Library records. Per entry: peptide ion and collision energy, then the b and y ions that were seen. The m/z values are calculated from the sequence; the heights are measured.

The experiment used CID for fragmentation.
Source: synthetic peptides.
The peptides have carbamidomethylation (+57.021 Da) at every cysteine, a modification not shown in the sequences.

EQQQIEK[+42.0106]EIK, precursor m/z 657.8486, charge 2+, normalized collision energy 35
[688.39, 10000] y5
[801.47, 4500] y6
[559.34, 3601] y4
[929.53, 2700] y7
[529.30, 2300] y8++
[1057.59, 1500] y8
[389.24, 1400] y3
[1168.58, 1000] b9
[260.20, 800] y2
[627.31, 600] b5
[258.11, 300] b2
[926.46, 300] b7
[1055.50, 300] b8
[593.33, 200] y9++
[756.35, 200] b6
[386.17, 100] b3
[514.23, 100] b4

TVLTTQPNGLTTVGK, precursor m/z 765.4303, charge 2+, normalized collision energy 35
[886.50, 10000] y9
[665.37, 3201] y13++
[644.36, 1801] b6
[1014.56, 1600] y10
[608.83, 1300] y12++
[1115.61, 1200] y11
[1216.65, 1000] y12
[505.30, 500] y5
[1326.73, 500] b13
[415.26, 400] b4
[314.21, 300] b3
[1329.74, 300] y13
[404.25, 200] y4
[443.75, 200] y9++
[516.30, 200] b5
[675.40, 200] y7
[789.45, 200] y8
[1025.56, 200] b10
[1126.61, 200] b11
[303.20, 100] y3
[558.31, 100] y11++

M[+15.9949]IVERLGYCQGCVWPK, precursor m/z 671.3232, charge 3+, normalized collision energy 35
[876.42, 10000] y14++
[826.89, 3201] y13++
[662.31, 2700] b11++
[884.90, 1600] b14++
[746.37, 1300] y6
[791.86, 1000] b13++
[633.80, 800] b10++
[360.20, 700] b3
[599.26, 700] y9++
[244.17, 600] y2
[261.13, 600] b2
[430.24, 600] y3
[627.77, 600] y10++
[762.37, 600] y12++
[874.42, 600] y7
[742.33, 500] b12++
[815.44, 500] b7
[933.43, 500] b15++
[517.73, 400] y8++
[645.34, 400] b5
[689.34, 400] y5
[932.96, 400] y15++
[978.51, 400] b8
[1034.45, 400] y8
[489.24, 300] b4
[489.76, 300] b8++
[529.31, 300] y4
[569.77, 300] b9++
[684.32, 300] y11++
[758.42, 300] b6
[408.23, 200] b7++
[437.72, 200] y7++
[1138.54, 200] b9
[1197.52, 200] y9

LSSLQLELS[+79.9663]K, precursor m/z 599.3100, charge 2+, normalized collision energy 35
[997.50, 10000] y8
[669.32, 9800] y5
[529.30, 6299] b5
[556.24, 5698] y4
[201.12, 3799] b2
[642.38, 3201] b6
[314.11, 2900] y2
[542.77, 2900] y9++
[499.25, 2700] y8++
[771.42, 2500] b7
[427.20, 2300] y3
[288.16, 2000] b3
[399.19, 1899] y6++
[884.51, 1899] b8
[910.46, 1801] y7
[401.24, 1700] b4
[797.38, 1700] y6
[1084.53, 1700] y9
[1051.51, 1000] b9
[335.16, 700] y5++
[455.74, 600] y7++

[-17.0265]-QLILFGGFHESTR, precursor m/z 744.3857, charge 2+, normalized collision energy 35
[890.41, 10000] y8
[1037.48, 4299] y9
[575.79, 3301] y10++
[519.24, 3201] y9++
[451.29, 2500] b4
[338.21, 2400] b3
[629.30, 2200] y5
[833.39, 1801] y7
[492.24, 1200] y4
[632.33, 900] y11++
[776.37, 900] y6
[363.20, 800] y3
[445.71, 800] y8++
[598.36, 800] b5
[1125.57, 800] b10
[996.53, 700] b9
[1150.56, 600] y10
[655.38, 500] b6
[712.40, 500] b7
[417.20, 200] y7++
[276.17, 100] y2
[1212.60, 100] b11
[1313.65, 100] b12

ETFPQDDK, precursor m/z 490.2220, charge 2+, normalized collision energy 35
[602.28, 10000] y5
[603.28, 2400] b5
[375.18, 1700] y6++
[377.17, 1100] y3
[749.35, 900] y6
[262.14, 800] y2
[505.23, 700] y4
[718.30, 400] b6
[231.10, 300] b2
[378.17, 300] b3

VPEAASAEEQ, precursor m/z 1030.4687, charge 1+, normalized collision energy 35
[884.40, 10000] b9
[755.36, 5298] b8
[626.31, 1899] b7
[931.40, 1899] y9
[705.30, 1200] y7
[468.25, 900] b5
[634.27, 600] y6
[555.28, 400] b6
[563.23, 400] y5
[397.21, 300] b4
[834.35, 300] y8
[405.16, 200] y3

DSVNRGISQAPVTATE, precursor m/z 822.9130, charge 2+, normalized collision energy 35
[1028.51, 10000] b10
[617.31, 7798] y6
[742.38, 6001] b7
[749.39, 4900] b15++
[1224.63, 4700] b12
[957.47, 4399] b9
[903.44, 4199] y9
[688.35, 3601] y7
[698.86, 2300] b14++
[663.34, 1500] b13++
[1396.72, 1300] b14
[421.19, 1200] y4
[1325.68, 1200] b13
[1073.55, 600] y11
[249.11, 500] y2
[572.28, 500] b5
[612.82, 400] b12++
[672.35, 400] y13++
[765.40, 400] y15++
[320.15, 300] y3
[721.88, 300] y14++
[829.42, 300] b8
[302.13, 200] b3
[1016.53, 200] y10
[1125.56, 200] b11
[1229.65, 200] y12
[629.30, 100] b6

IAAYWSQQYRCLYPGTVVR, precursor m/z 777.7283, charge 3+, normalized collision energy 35
[628.38, 10000] y6
[852.40, 5498] b13++
[714.33, 2900] b11++
[956.98, 2900] y15++
[863.94, 2300] y14++
[791.44, 2200] y7
[1074.03, 2000] y17++
[756.39, 1801] y12++
[1038.51, 1300] y16++
[692.34, 1000] b6
[634.31, 700] b10++
[820.40, 700] b7
[314.69, 600] y6++
[610.83, 600] y10++
[419.23, 400] b4
[531.32, 400] y5
[605.31, 400] b5
[1064.56, 400] y9
[1111.52, 400] b9
[770.87, 300] b12++
[948.46, 300] b8
[1109.55, 300] y18++
[396.22, 200] y7++
[532.78, 200] y9++
[900.93, 200] b14++
[904.53, 200] y8
[1703.80, 200] b13
[256.17, 100] b3
[979.96, 100] b16++

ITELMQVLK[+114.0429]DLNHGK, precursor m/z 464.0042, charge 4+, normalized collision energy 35
[569.32, 10000] y9++
[519.79, 5200] y8++
[580.64, 4099] y14+++
[633.35, 3799] y10++
[546.96, 1801] y13+++
[755.41, 1600] y12++
[455.24, 1400] y4
[215.14, 1200] b2
[588.31, 1200] b5
[422.57, 1100] y10+++
[698.87, 1100] y11++
[284.66, 1000] y5++
[379.88, 1000] y9+++
[457.27, 1000] b4
[503.95, 1000] y12+++
[716.36, 1000] b6
[756.91, 900] b12++
[344.18, 800] b3
[346.86, 700] y8+++
[699.89, 700] b11++
[342.18, 200] y6++
[568.32, 200] y5
[643.34, 200] b10++
[683.35, 200] y6
[815.43, 200] b7
[341.19, 100] y3

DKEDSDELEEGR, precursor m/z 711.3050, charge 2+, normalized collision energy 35
[1178.48, 10000] y10
[653.79, 9702] y11++
[1049.44, 9702] y9
[934.41, 8501] y8
[732.35, 5200] y6
[690.26, 3601] b6
[488.20, 3401] b4
[603.31, 3401] y5
[490.23, 3301] y4
[847.38, 3101] y7
[373.17, 2700] b3
[361.18, 2300] y3
[232.14, 1801] y2
[1190.47, 1600] b10
[1061.43, 1500] b9
[244.13, 1200] b2
[575.23, 1000] b5
[932.38, 1000] b8
[819.30, 900] b7
[1247.49, 300] b11
[345.63, 100] b6++
[410.15, 100] b7++
[466.70, 100] b8++
[589.74, 100] y10++

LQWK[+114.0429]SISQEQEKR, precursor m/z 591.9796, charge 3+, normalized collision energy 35
[766.89, 10000] y11++
[552.79, 1600] y9++
[673.85, 1300] y10++
[242.15, 1100] b2
[830.92, 900] y12++
[303.21, 700] y2
[452.73, 500] y7++
[560.32, 400] y4
[428.23, 300] b3
[509.27, 300] y8++
[670.37, 300] b4
[689.36, 300] y5
[736.36, 300] b11++
[757.40, 300] b5
[543.29, 200] b8++
[671.84, 200] b10++
[904.45, 200] y7
[1104.56, 200] y9
[432.26, 100] y3
[817.42, 100] y6
[870.48, 100] b6

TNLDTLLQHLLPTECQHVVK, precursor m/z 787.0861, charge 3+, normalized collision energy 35
[1097.54, 10000] y9
[1072.58, 8584] y18++
[1016.04, 7578] y17++
[549.27, 4749] y9++
[958.52, 4749] y16++
[1262.71, 3132] b11
[851.46, 3030] y14++
[908.00, 2827] y15++
[770.40, 2524] y6
[575.32, 2122] b10++
[631.86, 2122] b11++
[518.77, 1919] b9++
[730.89, 1718] y12++
[1036.54, 1616] b9
[1107.07, 1616] b19++
[771.42, 1414] b7
[1008.00, 1414] b17++
[1129.60, 1313] y19++
[1149.63, 1313] b10
[605.82, 1212] y10++
[899.48, 1212] b8
[1057.54, 1111] b18++
[1000.49, 1010] y8
[482.31, 909] y4
[658.34, 707] b6
[680.39, 707] b12++
[444.21, 606] b4
[1210.62, 606] y10
[500.75, 505] y8++
[662.36, 505] y11++
[545.26, 404] b5
[610.37, 404] y5
[329.18, 303] b3
[345.25, 303] y3
[795.43, 303] b14++
[939.47, 303] b16++
[875.45, 202] b15++
[1323.71, 202] y11
[246.18, 101] y2
[450.22, 101] y7++
[794.92, 101] y13++
[1460.81, 101] b13

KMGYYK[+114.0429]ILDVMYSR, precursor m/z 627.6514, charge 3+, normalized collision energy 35
[556.25, 10000] y4
[770.35, 7402] y6
[655.32, 3000] y5
[663.35, 3000] b10++
[883.43, 2900] y7
[728.87, 2500] b11++
[425.21, 2400] y3
[876.93, 2400] y13++
[499.76, 2200] b7++
[613.82, 1899] b9++
[643.29, 1100] b5
[480.23, 1000] b4
[885.43, 1000] b6
[998.51, 900] b7
[810.40, 800] b12++
[811.41, 700] y12++
[442.22, 500] y7++
[443.22, 500] b6++
[996.52, 500] y8
[262.15, 300] y2
[619.83, 300] y9++
[701.36, 300] y10++
[853.92, 300] b13++
[213.11, 200] y3++
[260.14, 200] b2
[328.17, 200] y5++
[498.76, 200] y8++
[782.90, 200] y11++
[1111.60, 200] b8
[385.68, 100] y6++